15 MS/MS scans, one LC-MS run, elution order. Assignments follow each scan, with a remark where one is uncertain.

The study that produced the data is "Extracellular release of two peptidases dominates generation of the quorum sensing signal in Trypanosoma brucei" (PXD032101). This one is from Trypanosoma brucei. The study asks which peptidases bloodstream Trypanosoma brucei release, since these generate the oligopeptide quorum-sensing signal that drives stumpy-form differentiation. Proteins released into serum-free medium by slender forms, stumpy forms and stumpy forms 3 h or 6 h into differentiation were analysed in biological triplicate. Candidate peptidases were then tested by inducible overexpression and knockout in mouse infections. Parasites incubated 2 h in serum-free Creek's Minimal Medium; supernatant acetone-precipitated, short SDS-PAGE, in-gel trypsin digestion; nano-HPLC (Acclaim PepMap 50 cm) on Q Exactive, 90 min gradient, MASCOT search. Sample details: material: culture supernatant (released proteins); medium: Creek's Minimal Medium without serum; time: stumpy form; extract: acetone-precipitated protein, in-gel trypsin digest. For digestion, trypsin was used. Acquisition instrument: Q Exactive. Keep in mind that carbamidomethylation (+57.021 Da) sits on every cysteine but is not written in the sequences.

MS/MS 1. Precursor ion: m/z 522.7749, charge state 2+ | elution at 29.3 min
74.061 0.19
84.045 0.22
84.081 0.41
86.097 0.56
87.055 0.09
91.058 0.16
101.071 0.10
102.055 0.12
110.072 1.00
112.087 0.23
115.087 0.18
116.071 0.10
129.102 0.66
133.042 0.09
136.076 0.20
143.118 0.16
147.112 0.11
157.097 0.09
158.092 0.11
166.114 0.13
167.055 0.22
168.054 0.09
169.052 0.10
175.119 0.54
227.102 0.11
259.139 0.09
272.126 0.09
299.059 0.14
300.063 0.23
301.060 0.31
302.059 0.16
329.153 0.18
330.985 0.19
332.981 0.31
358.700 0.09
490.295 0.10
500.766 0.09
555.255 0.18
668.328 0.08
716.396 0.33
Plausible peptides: {"(+27.99)-GSRPEITTR": 0.75}
Peak assignments: imm. L/I 86.097 | y1 175.119 | y6 716.396 | imm. R-NH3 112.087 | imm. E-H2O 84.045 | imm. T 74.061 | b5 555.255 | b3 329.153 | imm. E 102.055 | y1-NH3 158.092 | y4 490.295 | y6 2+ 358.700 | y2-NH3 259.139 | b6 668.328

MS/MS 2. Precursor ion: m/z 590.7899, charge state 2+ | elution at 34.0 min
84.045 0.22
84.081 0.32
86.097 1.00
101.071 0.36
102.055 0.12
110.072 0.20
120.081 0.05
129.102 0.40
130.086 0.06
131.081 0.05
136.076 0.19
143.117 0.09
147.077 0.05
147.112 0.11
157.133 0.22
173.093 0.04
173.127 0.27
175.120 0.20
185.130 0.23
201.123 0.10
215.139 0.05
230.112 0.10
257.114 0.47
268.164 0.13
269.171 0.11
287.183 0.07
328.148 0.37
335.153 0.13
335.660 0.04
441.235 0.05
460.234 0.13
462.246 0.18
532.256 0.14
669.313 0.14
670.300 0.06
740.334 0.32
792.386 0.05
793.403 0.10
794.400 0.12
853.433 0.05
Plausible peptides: {"(+27.99)-EVAIAHGNGER": 0.85}
Modifications: formylation on the N-terminus
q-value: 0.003
Peak assignments: imm. L/I 86.097 | b2 257.114 | b3 328.148 | y7 740.334 | internal AI 185.130 | imm. E-H2O 84.045 | internal AI-CO 157.133 | imm. H 110.072 | y1 175.120 | y6 669.313 | y5 532.256 | y6 2+ 335.153 | imm. E 102.055 | b4 441.235 | y8 853.433

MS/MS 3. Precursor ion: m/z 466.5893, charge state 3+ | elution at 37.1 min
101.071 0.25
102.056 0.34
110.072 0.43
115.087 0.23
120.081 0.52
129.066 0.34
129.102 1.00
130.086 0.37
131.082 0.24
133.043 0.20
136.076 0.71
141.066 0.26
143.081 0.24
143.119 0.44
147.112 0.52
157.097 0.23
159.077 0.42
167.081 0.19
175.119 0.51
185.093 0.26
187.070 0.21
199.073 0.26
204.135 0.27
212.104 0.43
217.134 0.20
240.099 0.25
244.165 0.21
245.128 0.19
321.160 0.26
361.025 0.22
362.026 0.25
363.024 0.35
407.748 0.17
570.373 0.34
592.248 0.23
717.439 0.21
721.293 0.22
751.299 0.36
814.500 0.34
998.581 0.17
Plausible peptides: no confident match

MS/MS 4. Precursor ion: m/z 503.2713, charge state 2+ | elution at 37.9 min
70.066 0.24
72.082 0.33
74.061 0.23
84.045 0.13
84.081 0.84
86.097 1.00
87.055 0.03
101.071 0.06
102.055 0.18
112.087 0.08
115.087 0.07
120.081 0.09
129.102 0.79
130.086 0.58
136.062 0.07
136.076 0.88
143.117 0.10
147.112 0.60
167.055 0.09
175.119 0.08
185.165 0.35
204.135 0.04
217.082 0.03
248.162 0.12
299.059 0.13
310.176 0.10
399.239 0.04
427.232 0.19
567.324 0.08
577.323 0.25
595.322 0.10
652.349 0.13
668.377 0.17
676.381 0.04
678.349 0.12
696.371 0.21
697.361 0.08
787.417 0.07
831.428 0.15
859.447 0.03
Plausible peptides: {"(+27.99)-LERPATYK": 0.80}
Peak assignments: imm. L/I 86.097 | imm. Y 136.076 | imm. K-NH3 84.081 | y1-H2O 129.102 | y1 147.112 | y1-NH3 130.086 | imm. P 70.066 | imm. T 74.061 | b6 696.371 | b3 427.232 | imm. E 102.055 | a6 668.377 | imm. E-H2O 84.045 | b6-H2O 678.349 | b5 595.322 | y2 310.176 | a5 567.324 | imm. R-NH3 112.087 | a3 399.239 | b7 859.447

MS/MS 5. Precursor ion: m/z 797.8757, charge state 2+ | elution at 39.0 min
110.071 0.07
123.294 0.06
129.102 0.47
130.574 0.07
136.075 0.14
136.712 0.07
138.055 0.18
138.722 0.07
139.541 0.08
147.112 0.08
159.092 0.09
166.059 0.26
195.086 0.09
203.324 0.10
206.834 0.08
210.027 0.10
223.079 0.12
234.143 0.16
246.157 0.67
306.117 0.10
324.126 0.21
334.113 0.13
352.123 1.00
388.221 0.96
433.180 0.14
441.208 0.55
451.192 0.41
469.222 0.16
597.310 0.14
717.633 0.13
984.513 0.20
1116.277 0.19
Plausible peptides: {"(+27.99)-HGEVCPANWKPGSK": 0.90}
Modifications: formylation on the N-terminus
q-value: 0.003
Peak assignments: b3 352.123 | y4 388.221 | y1-H2O 129.102 | b4 451.192 | b1 166.059 | a3 324.126 | y9 984.513 | y2 234.143 | b4-H2O 433.180 | internal PANWK 597.310 | b3-H2O 334.113 | b2 223.079 | a2 195.086 | imm. W 159.092 | y1 147.112 | imm. H 110.071

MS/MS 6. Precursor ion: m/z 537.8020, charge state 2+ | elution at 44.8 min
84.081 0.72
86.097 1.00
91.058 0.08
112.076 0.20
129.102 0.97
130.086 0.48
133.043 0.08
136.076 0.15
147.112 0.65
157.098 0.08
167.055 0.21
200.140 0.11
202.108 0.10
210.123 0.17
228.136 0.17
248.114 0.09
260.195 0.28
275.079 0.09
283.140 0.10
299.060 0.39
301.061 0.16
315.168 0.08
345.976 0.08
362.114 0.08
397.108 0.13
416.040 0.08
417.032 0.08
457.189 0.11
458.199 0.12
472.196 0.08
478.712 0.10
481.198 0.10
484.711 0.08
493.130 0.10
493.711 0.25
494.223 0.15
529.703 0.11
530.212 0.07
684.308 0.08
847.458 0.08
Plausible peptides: {"(+27.99)-KACNSLLLK": 0.85}
Modifications: formylation on the N-terminus
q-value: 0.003
Peak assignments: imm. L/I 86.097 | a1 129.102 | imm. K-NH3 84.081 | y1 147.112 | y1-NH3 130.086 | y2 260.195 | b2 228.136 | b2-H2O 210.123 | a2 200.140 | internal CN 275.079 | internal CNS 362.114 | b1 157.098 | internal NSL 315.168 | imm. C(cam) 133.043 | b6-H2O 684.308 | y7 847.458

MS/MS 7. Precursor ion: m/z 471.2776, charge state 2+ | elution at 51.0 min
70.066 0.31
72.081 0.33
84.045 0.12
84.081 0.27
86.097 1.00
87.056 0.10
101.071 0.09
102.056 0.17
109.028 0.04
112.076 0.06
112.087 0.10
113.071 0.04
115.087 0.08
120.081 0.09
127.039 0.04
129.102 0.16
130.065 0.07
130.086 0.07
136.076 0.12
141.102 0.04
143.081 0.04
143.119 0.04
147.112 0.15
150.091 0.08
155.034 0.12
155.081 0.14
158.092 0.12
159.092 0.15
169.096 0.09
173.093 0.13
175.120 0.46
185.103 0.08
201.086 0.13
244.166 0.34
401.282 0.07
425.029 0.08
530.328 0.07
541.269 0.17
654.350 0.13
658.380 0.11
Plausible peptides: {"(+27.99)-RVQELLR": 0.75}
Peak assignments: imm. L/I 86.097 | y1 175.120 | imm. V 72.081 | b4 541.269 | imm. E 102.056 | b5 654.350 | imm. E-H2O 84.045 | y1-NH3 158.092 | y5 658.380 | imm. R-NH3 112.087 | imm. Q 101.071 | b1 185.103 | y3 401.282 | y4 530.328

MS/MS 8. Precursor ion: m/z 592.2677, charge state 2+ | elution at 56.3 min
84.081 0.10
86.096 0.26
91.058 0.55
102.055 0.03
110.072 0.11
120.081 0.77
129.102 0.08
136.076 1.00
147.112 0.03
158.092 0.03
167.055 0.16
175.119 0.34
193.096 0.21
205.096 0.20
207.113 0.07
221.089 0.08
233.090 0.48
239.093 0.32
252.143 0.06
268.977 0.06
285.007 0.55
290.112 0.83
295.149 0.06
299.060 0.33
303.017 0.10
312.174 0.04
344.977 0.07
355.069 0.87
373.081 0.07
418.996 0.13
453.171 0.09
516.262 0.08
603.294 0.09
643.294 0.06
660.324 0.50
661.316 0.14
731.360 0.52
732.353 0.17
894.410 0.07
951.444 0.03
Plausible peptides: {"(+27.99)-GFGYAGSGFHR": 0.85}
Modifications: formylation on the N-terminus
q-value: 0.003
Peak assignments: imm. Y 136.076 | b3 290.112 | imm. F 120.081 | y7 731.360 | y6 660.324 | b2 233.090 | y1 175.119 | internal GY-CO 193.096 | a2 205.096 | imm. H 110.072 | b4 453.171 | y5 603.294 | y4 516.262 | internal GY 221.089 | y8 894.410 | y6-NH3 643.294 | y2-NH3 295.149 | y2 312.174 | y1-NH3 158.092 | y9 951.444

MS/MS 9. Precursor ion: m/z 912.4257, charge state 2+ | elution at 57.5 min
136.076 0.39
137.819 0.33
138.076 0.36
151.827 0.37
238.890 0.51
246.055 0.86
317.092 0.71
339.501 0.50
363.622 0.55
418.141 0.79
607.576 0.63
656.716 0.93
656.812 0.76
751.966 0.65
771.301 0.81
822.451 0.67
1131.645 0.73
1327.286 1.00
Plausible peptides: {"(+27.99)-CGATDCPIVIGGKEYR": 0.40}
Peak assignments: b2 246.055 | b4 418.141 | y10 1131.645 | b3 317.092 | y7 822.451 | imm. Y 136.076

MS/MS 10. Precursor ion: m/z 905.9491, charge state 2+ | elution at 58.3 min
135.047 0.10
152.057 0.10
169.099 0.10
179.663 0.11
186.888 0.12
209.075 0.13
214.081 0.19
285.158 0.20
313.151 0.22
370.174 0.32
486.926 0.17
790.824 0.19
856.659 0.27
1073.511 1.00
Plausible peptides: {"(+27.99)-ANVGPAVTPASNAEEVTR": 0.40}
Peak assignments: y10 1073.511 | b4 370.174 | b3 313.151 | a3 285.158 | b2 214.081 | internal PA 169.099

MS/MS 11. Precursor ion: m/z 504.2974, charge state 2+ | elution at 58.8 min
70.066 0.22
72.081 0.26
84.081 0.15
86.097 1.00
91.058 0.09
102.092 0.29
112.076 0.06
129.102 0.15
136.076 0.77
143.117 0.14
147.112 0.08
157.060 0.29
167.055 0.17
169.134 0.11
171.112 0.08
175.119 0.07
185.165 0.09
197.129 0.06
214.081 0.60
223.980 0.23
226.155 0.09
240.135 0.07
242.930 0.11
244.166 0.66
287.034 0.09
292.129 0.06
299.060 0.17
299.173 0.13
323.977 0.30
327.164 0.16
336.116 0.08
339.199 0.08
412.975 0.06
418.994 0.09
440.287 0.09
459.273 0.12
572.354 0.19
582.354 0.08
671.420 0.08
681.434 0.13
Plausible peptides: {"(+27.99)-GAGIVAAPVPK": 0.85}
Modifications: formylation on the N-terminus
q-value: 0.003
Peak assignments: imm. L/I 86.097 | y2 244.166 | b3 214.081 | b2 157.060 | imm. V 72.081 | imm. P 70.066 | b4 327.164 | y1-H2O 129.102 | imm. K-NH3 84.081 | internal GI-CO 143.117 | y7 681.434 | a4 299.173 | internal PV-CO 169.134 | y2-H2O 226.155 | y4 440.287 | internal GI 171.112 | y6 582.354 | y1 147.112 | internal VAAP 339.199 | internal AAP 240.135 | internal PV 197.129

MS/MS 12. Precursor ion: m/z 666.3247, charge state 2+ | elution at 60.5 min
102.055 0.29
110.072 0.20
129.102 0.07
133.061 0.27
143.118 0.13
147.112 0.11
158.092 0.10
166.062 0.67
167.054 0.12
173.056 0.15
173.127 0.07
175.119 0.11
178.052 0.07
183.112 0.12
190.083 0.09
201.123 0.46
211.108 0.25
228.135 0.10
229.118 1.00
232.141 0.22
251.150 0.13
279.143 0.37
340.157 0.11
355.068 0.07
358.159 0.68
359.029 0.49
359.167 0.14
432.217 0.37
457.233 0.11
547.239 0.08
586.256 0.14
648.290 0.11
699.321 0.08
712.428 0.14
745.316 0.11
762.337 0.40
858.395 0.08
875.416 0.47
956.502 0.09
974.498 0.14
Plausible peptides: {"(+27.99)-TVEVINTDAEGR": 0.85}
Modifications: formylation on the N-terminus
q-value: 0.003
Peak assignments: b2 229.118 | b3 358.159 | y8 875.416 | a2 201.123 | y7 762.337 | y4 432.217 | a1 102.055 | b2-H2O 211.108 | y2 232.141 | y9 974.498 | y7-NH3 745.316 | y1 175.119 | y6 648.290 | b4 457.233 | b3-H2O 340.157 | internal IN 228.135 | y1-NH3 158.092 | y8-NH3 858.395 | y5 547.239

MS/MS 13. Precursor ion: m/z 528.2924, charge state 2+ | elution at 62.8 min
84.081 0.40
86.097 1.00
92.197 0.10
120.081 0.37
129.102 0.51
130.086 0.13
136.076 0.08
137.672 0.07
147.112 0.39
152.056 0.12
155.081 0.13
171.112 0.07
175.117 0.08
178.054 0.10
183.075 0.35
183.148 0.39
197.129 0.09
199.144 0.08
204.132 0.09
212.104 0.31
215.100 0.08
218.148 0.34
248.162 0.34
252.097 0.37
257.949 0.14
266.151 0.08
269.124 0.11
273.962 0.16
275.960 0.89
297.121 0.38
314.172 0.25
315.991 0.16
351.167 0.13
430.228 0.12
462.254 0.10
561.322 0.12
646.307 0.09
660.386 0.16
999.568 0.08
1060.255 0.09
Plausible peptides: {"(+27.99)-GPNVVVDVTK": 0.80}
Peak assignments: y1-H2O 129.102 | imm. K-NH3 84.081 | y1 147.112 | b3 297.121 | b2 183.075 | y2 248.162 | internal VVD 314.172 | y6 660.386 | a2 155.081 | y1-NH3 130.086 | y5 561.322 | a3 269.124 | y4 462.254

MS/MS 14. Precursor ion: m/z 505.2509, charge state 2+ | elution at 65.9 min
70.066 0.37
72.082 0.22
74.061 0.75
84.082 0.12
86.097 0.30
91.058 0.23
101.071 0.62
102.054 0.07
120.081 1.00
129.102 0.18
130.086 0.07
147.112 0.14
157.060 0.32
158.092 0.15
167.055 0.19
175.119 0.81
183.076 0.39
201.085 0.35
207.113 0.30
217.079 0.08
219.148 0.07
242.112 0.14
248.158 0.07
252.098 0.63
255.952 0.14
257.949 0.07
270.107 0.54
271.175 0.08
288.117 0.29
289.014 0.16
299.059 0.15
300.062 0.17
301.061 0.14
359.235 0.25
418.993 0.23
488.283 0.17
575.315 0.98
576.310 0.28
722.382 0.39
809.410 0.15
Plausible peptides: {"(+27.99)-ATSFSEALR": 0.90}
Modifications: formylation on the N-terminus
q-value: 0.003
Peak assignments: imm. F 120.081 | y5 575.315 | y1 175.119 | imm. T 74.061 | b3-H2O 270.107 | y6 722.382 | b2-H2O 183.076 | b2 201.085 | imm. L/I 86.097 | b3 288.117 | y3 359.235 | y4 488.283 | y7 809.410 | y1-NH3 158.092 | y2-NH3 271.175 | internal SE 217.079 | imm. E 102.054

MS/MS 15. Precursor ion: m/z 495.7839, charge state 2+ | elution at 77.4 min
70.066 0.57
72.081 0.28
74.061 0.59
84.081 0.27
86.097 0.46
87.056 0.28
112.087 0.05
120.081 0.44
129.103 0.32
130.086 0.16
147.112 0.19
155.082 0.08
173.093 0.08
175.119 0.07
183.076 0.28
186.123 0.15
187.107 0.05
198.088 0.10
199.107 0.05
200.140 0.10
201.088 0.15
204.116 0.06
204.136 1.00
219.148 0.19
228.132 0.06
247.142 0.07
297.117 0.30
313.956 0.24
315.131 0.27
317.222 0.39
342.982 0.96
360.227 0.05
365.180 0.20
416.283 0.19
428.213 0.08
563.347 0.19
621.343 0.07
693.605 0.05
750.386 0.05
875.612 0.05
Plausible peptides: {"(+27.99)-ATNIFVIGK": 0.90}
Modifications: formylation on the N-terminus
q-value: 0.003
Peak assignments: y2 204.136 | imm. T 74.061 | imm. L/I 86.097 | imm. F 120.081 | y3 317.222 | y1-H2O 129.103 | b3-H2O 297.117 | imm. V 72.081 | imm. N 87.056 | b2-H2O 183.076 | b3 315.131 | imm. K-NH3 84.081 | y4 416.283 | y1 147.112 | y5 563.347 | internal FV-CO 219.148 | y1-NH3 130.086 | b2 201.088 | y2-H2O 186.123 | a2 173.093 | b4 428.213 | internal FV 247.142 | y2-NH3 187.107 | internal IFV 360.227